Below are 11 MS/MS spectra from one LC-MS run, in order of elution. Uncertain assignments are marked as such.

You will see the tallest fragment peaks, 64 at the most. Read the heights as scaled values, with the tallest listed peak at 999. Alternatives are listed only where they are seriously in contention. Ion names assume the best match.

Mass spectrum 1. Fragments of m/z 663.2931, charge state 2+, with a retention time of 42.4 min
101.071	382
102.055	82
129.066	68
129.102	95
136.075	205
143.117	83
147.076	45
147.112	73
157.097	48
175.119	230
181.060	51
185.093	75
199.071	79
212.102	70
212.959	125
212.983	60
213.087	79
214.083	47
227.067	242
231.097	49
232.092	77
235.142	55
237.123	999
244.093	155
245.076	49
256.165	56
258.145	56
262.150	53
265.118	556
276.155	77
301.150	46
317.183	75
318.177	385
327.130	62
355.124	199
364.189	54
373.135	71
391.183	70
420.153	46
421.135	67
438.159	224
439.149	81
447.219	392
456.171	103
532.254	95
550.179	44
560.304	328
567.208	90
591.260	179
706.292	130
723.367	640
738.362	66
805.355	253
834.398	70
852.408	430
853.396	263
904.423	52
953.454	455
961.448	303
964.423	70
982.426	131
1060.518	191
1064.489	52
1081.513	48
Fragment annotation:
  175.119 y1 +R
  318.177 y2 +E(me)
  447.219 y3 +E
  560.304 y4 +L
  723.367 y5 +Y
  852.408 y6 +E
  953.454 y7 +T
  1081.513 y8 +Q
  245.076 b2 +ED
  373.135 b3 +Q
  301.150 y2-NH3
  834.398 y6-H2O
  1064.489 y8-NH3
  532.254 y8-H2O²⁺
  227.067 b2-H2O
  355.124 b3-H2O
  456.171 b4-H2O
  102.055 a1
  213.087 int TE-H2O
  231.097 int TE
  244.093 int DQ
  101.071 Q immonium
  136.075 Y immonium
Leading candidate: EDQTEYLEE(me)R, probability 90%
Residues whose order the peaks leave open: E1-D2

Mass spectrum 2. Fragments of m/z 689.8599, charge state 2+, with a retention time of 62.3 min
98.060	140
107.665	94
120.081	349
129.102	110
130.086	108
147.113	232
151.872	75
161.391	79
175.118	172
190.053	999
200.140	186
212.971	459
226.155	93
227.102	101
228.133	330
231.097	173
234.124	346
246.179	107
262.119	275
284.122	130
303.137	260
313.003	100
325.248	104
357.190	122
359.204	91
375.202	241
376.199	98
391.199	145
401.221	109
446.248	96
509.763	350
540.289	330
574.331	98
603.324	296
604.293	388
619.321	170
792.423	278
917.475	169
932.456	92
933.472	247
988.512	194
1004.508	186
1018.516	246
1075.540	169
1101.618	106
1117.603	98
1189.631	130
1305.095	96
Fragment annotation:
  175.118 y1 +R
  359.204 y3 +PS
  619.321 y5 +P(ox)F
  933.472 y8 +SQV
  1004.508 y9 +A
  1117.603 y10 +L
  262.119 b2 +NF
  375.202 b3 +L
  446.248 b4 +A
  357.190 b3-H2O
  234.124 a2
  120.081 F immonium
Leading candidate: NFLASQVP(ox)FPSR, probability 65%

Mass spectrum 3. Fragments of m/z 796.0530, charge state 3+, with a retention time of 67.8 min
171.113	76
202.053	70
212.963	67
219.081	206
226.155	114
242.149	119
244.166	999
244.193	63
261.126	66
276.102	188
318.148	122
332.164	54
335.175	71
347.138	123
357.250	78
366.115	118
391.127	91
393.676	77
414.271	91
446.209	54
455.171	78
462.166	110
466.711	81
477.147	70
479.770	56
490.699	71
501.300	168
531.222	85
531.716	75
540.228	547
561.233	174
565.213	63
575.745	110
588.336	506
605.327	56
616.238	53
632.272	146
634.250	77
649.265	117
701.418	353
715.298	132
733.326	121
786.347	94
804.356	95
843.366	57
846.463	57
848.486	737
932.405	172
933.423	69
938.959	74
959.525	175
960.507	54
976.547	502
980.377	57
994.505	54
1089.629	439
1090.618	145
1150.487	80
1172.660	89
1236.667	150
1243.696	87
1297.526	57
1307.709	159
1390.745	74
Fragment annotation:
  244.166 y2 +PK
  357.250 y3 +L
  414.271 y4 +G
  501.300 y5 +S
  588.336 y6 +S
  701.418 y7 +I
  848.486 y8 +F
  976.547 y9 +Q
  1089.629 y10 +L
  171.113 b2 +VA
  318.148 b3 +M(ox)
  446.209 b4 +Q
  561.233 b5 +D
  632.272 b6 +A
  733.326 b7 +T
  804.356 b8 +A
  1297.526 b12
  226.155 y2-H2O
  242.149 y5-H2O²⁺
  959.525 y9-NH3
  479.770 y9-H2O²⁺
  786.347 b8-H2O
  219.081 int AM(ox)
  276.102 int M(ox)Q
  347.138 int AM(ox)Q
  366.115 int MAM(diox)
  391.127 int M(ox)QD
  462.166 int AM(ox)QD
Leading candidate: VAM(ox)QDATAQMAM(diox)LQFISSGLPK, probability 55%; or VAM(ox)QDATAQM(diox)AMLQFISSGLPK, probability 35%
Protein's organism: Bos taurus

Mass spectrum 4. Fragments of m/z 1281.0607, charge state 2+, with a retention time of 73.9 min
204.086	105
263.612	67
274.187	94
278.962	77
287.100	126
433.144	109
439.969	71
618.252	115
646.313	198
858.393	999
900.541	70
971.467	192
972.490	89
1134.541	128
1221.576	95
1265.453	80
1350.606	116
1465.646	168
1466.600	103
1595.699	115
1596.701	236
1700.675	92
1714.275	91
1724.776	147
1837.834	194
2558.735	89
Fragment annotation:
  274.187 y2 +VR
  646.313 y5 +ENE
  858.393 y7 +PD
  971.467 y8 +I
  1134.541 y9 +Y
  1221.576 y10 +S
  1350.606 y11 +Q(deam)
  1465.646 y12 +D
  1596.701 y13 +M
  1724.776 y14 +Q
  1837.834 y15 +L
Leading candidate: NGNYC(pam)VLQMDQ(deam)SYIPDENEVR as its M+2 isotope, probability 75%; or N(deam)GNYC(pam)VLQMDQSYIPDENEVR as its M+2 isotope, probability 15%
Protein's organism: Bos taurus

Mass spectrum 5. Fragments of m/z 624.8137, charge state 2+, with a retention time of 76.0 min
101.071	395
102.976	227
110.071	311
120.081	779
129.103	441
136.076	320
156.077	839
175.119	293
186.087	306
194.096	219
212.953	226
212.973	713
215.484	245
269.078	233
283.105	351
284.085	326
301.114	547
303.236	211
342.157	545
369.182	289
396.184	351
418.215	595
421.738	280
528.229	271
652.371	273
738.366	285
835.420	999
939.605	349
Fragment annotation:
  156.077 y1 +H
  342.157 y2 +W
  528.229 y3 +W
  738.366 y5 +PL
  835.420 y6 +P
  418.215 y6²⁺
  186.087 b2 +QG
  301.114 b3 +D
  283.105 b3-H2O
  284.085 b3-NH3
  396.184 b4-H2O
  101.071 a1
  110.071 H immonium
Leading candidate: QGDLPPLWWH, probability 99%
Protein's organism: Bos taurus; Residues whose order the peaks leave open: Q1-G2, P6-L7

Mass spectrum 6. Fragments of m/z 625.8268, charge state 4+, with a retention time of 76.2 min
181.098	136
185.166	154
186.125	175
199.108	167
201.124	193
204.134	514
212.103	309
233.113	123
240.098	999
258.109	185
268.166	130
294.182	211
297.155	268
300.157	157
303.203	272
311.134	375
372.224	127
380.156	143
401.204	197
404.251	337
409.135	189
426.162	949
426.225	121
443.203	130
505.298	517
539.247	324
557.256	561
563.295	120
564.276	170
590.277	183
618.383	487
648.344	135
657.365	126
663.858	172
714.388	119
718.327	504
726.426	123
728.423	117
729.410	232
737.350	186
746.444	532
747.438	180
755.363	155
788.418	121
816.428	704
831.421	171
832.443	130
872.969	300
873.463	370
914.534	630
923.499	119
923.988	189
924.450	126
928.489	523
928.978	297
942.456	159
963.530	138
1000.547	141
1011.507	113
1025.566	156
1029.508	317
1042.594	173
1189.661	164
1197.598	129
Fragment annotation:
  204.134 y2 +GK
  303.203 y3 +V
  404.251 y4 +T
  505.298 y5 +T
  618.383 y6 +L
  746.444 y7 +Q
  914.534 y9 +PA
  1042.594 y10 +Q
  1189.661 y11 +F
  663.858 y12²⁺ +H
  714.388 y13²⁺ +T
  816.428 y15²⁺ +GF
  872.969 y16²⁺ +L
  923.499 y17²⁺ +T
  648.344 y18³⁺ +P
  258.109 b2 +EQ
  557.256 b5 +ADL
  755.363 b7 +PT
  186.125 y2-H2O
  728.423 y7-H2O
  729.410 y7-NH3
  1025.566 y10-NH3
  240.098 b2-H2O
  311.134 b3-H2O
  426.162 b4-H2O
  539.247 b5-H2O
  737.350 b7-H2O
  181.098 int PT-H2O
  199.108 int PT
  201.124 int TV
  297.155 int QPA
  300.157 int ADL
  443.203 int GFTH
Leading candidate: EQADLPTLGFTHFQPAQLTTVGK as its M+1 isotope, probability 99%
Protein's organism: Bos taurus; Residues whose order the peaks leave open: E1-Q2, A3-L5, G9-F10, P15-A16, G22-K23

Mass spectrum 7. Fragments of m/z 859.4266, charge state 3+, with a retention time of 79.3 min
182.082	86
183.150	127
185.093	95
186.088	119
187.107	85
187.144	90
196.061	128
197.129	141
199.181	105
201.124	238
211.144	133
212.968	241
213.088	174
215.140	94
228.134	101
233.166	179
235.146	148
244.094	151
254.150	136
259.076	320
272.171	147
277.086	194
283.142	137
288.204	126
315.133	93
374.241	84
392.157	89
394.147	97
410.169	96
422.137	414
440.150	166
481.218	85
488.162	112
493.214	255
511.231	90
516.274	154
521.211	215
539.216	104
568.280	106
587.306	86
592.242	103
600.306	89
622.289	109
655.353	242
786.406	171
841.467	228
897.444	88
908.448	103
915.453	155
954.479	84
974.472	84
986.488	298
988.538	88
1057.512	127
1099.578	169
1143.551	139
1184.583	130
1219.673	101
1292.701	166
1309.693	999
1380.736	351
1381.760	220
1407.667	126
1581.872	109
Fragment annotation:
  516.274 y4
  587.306 y5 +A
  786.406 y7 +AQ
  915.453 y8 +E
  986.488 y9 +A
  1099.578 y10 +L
  1309.693 y12 +PI
  655.353 y12²⁺
  1380.736 y13 +A
  277.086 b2 +EM(ox)
  440.150 b3 +Y
  539.216 b4 +V
  897.444 y8-H2O
  213.088 b2-CH4SO
  259.076 b2-H2O
  422.137 b3-H2O
  521.211 b4-H2O
  592.242 b5-H2O
  183.150 int PI-CO
  186.088 int AN
  201.124 int SI
  211.144 int PI
  244.094 int NE
  315.133 int ANE
Leading candidate: EM(ox)YVAANEASIAPILAEAQAHFGR as its M+1 isotope, probability 90%
Protein's organism: Bos taurus; Residues whose order the peaks leave open: E1-M2, A5-I11, P13-I14, A18-Q19, H21-R24

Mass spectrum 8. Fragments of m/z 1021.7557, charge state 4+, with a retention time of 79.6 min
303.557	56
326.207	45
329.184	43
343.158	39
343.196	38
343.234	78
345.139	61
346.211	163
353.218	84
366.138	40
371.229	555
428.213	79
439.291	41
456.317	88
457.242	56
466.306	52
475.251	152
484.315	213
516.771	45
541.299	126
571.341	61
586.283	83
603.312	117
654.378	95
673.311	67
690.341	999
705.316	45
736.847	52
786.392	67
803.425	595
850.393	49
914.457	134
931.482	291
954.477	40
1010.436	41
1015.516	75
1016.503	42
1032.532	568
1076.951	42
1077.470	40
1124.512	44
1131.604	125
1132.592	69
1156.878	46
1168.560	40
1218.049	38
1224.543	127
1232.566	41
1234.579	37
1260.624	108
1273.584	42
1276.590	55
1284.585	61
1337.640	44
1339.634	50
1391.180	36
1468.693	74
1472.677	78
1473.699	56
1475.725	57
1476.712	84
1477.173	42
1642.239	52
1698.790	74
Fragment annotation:
  346.211 y3 +AQK
  475.251 y4 +E
  603.312 y5 +Q
  690.341 y6 +S
  803.425 y7 +I
  931.482 y8 +Q
  1032.532 y9 +T
  516.771 y9²⁺
  1131.604 y10 +V
  1260.624 y11 +E
  1475.725 y13 +SQ
  329.184 y3-NH3
  457.242 y4-H2O
  586.283 y5-NH3
  673.311 y6-NH3
  786.392 y7-NH3
  914.457 y8-NH3
  1015.516 y9-NH3
  1339.634 b25-H2O²⁺
  1468.693 b27-NH3²⁺
  343.196 int TQI
  345.139 int SQE
Leading candidate: VLISTKPGC(pam)FIAGADLNM(ox)LNSC(pam)TTSQEVTQISQEAQK, probability 65%; or VLISTKP(ox)GC(pam)FIAGADLNMLNSC(pam)TTSQEVTQISQEAQK, probability 25%

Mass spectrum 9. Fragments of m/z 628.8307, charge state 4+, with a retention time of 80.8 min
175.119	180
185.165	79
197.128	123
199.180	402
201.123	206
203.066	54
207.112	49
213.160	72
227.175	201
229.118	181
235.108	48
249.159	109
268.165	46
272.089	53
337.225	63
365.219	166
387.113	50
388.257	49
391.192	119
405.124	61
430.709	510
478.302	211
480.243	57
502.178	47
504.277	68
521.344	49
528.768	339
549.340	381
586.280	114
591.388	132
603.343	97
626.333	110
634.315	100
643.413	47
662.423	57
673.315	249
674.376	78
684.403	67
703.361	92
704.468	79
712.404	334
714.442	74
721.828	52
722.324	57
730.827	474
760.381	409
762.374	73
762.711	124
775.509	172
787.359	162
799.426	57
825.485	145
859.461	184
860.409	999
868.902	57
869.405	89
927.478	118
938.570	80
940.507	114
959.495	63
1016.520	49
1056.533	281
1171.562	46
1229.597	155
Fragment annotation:
  175.119 y1 +R
  391.192 y3 +TD
  634.315 y5 +KD
  860.409 y7 +PE
  430.709 y7²⁺
  480.243 y8²⁺ +V
  1056.533 y9 +P
  528.768 y9²⁺
  1171.562 y10 +D
  586.280 y10²⁺
  673.315 y12²⁺ +SS
  730.827 y13²⁺ +D
  868.902 y15²⁺ +YL
  762.374 y21³⁺
  227.175 b2 +IL
  478.302 b5 +PPG
  591.388 b6 +L
  704.468 b7 +L
  775.509 b8 +A
  938.570 b9 +Y
  721.828 y13-H2O²⁺
  199.180 a2
  197.128 int PV
  201.123 int LD-CO
  203.066 int DS
  207.112 int AY-CO
  229.118 int LD
  235.108 int AY
  268.165 int PGL
  365.219 int LPPG
  405.124 int DSSD
  549.340 int PPGLLA
  722.324 y13-H2O²⁺ isotope
  762.711 y21³⁺ isotope
  869.405 y15²⁺ isotope
Leading candidate: ILPPGLLAYLDSSDPVPEKDTDR as its M+1 isotope, probability 99%
Protein's organism: Bos taurus; Residues whose order the peaks leave open: P3-G5, P17-E18, K19-D20, T21-D22

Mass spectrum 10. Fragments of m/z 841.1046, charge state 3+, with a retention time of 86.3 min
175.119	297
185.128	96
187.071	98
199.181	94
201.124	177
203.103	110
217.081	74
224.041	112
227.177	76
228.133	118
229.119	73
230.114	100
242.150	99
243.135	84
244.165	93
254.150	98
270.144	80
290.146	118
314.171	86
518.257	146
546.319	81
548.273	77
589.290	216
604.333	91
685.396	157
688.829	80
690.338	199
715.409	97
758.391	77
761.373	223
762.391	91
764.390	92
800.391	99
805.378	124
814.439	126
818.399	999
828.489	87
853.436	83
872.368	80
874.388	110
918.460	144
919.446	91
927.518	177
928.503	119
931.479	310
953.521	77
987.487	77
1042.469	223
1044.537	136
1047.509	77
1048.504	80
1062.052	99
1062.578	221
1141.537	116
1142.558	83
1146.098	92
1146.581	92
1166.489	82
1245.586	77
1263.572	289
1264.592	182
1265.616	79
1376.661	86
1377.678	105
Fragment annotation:
  175.119 y1 +R
  290.146 y2 +D
  518.257 y4 +VE
  589.290 y5 +A
  690.338 y6 +T
  761.373 y7 +A
  818.399 y8 +G
  931.479 y9 +L
  185.128 b2 +LA
  314.171 b3 +E
  548.273 b5 +AY
  805.378 b7 +EQ
  918.460 b8 +I
  1047.509 b9 +E
  1263.572 b11 +TD
  1376.661 b12 +L
  800.391 y8-H2O
  199.181 int LL-CO
  201.124 int DL-CO
  217.081 int TD
  227.177 int LL
  229.119 int DL
  230.114 int GAT
  242.150 int QI
  243.135 int IE
  1048.504 b9 isotope
Leading candidate: LAEAYEQIETDLVLLGATAVEDR as its M+2 isotope, probability 99%
Protein's organism: Bos taurus; Residues whose order the peaks leave open: L1-A2, A4-Y5, E6-Q7, T10-D11, V13-L14, V20-E21

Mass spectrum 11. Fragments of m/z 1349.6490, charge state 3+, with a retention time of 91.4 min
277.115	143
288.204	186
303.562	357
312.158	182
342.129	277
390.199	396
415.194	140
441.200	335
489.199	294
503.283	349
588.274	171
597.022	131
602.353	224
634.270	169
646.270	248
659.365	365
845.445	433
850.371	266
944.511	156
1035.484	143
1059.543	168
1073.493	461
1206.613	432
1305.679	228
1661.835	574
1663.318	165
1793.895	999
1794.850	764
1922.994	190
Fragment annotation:
  390.199 y4
  503.283 y5 +I
  602.353 y6 +V
  659.365 y7 +G
  845.445 y8 +W
  944.511 y9 +V
  1059.543 y10 +D
  1206.613 y11 +F
  1305.679 y12 +V
  1793.895 y16
  415.194 b4
  1073.493 b10
  342.129 int PDE
  489.199 int PDEF
Leading candidate: DKGNPDEFAVALDETLGDFAFPDEFVFDVWGVIGDAK as its M+1 isotope, probability 90%
Protein's organism: Bos taurus; Residues whose order the peaks leave open: D1-N4, P5-V10, A11-F21, P22-F25, G34-K37

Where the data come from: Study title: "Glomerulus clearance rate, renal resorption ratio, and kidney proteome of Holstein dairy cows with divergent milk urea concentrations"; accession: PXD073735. Organism of origin: Bos taurus. The study asks why Holstein dairy cows with high milk urea concentrations have lower renal clearance of urea, uric acid and creatinine. It compares renal clearance and the kidney cortex and medulla proteome of 9 high-milk-urea cows with 9 low-milk-urea cows kept on the same diet. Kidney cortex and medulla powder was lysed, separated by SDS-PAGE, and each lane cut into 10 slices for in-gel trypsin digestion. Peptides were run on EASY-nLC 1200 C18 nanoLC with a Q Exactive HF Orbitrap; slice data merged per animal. Sample details: strain: German Holstein; material: kidney cortex and medulla; medium: total mixed ration, 15% crude protein. Proteins were proteolysed with trypsin. Instrument = Q Exactive HF.